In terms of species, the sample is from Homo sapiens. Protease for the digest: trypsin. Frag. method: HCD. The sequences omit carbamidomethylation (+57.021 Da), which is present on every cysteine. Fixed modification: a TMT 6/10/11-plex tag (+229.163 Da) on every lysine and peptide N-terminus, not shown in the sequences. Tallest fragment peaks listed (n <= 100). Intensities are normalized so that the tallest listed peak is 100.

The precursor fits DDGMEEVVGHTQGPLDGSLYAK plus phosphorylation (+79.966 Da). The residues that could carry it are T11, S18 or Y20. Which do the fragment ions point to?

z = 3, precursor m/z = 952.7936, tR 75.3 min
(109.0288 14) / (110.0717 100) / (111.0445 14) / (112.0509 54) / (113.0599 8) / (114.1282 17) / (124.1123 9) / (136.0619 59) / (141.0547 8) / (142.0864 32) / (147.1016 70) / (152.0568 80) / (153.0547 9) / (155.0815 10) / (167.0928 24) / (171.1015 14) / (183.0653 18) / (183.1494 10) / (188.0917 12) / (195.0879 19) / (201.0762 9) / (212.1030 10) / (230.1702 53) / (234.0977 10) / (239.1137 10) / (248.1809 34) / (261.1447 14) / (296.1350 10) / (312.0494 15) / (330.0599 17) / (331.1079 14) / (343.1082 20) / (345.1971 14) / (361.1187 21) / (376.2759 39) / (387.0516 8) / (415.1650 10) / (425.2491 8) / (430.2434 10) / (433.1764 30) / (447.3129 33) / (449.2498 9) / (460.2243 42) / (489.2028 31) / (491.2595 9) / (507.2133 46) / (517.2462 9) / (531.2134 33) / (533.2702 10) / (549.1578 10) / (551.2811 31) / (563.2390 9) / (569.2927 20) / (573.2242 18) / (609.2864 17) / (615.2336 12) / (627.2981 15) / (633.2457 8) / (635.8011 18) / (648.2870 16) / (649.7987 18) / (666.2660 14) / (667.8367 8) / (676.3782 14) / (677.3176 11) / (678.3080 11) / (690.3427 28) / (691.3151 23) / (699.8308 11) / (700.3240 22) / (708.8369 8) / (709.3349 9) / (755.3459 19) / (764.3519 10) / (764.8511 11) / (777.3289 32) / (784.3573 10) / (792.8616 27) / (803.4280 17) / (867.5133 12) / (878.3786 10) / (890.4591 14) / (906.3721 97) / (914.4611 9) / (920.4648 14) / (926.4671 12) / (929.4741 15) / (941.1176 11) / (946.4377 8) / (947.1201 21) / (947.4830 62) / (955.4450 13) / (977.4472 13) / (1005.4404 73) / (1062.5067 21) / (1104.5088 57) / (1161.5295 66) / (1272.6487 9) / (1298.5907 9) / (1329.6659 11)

The site turns out to be Y20: DDGMEEVVGHTQGPLDGSLY[+79.9663]AK. y3 at 690.3427 and y4 at 803.4280 can be matched with the modification on Y20, but not with it on S18. The observation of y3 at 690.3427, b13++ at 792.8616 and y6 at 947.4830 is consistent with Y20 and inconsistent with T11.

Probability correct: 99%
Fragment matches: immonium H 110.0717; int. GP 155.0815; int. GH-CO 167.0928; int. GH 195.0879; tag ion 230.1702; int. HT 239.1137; int. GHT 296.1350; b1 345.1971; y1 376.2759; y2 447.3129; b2 460.2243; int. MEEV 489.2028; b3 517.2462; b4 648.2870; b10++ 649.7987; y3 690.3427; b11-H2O++ 691.3151; b11++ 700.3240; b12-H2O++ 755.3459; b12++ 764.3519; b12++ 13C 764.8511; b5 777.3289; b13++ 792.8616; y4 803.4280; a6 878.3786; y5 890.4591; b6 906.3721; y15++ 926.4671; y6-H2O 929.4741; b16-H2O++ 946.4377; precursor-NH3+++ 947.1201; y6 947.4830; b16++ 955.4450; a7 977.4472; b7 1005.4404; y7 1062.5067; b8 1104.5088; b9 1161.5295; y9 1272.6487; b10 1298.5907; y10 1329.6659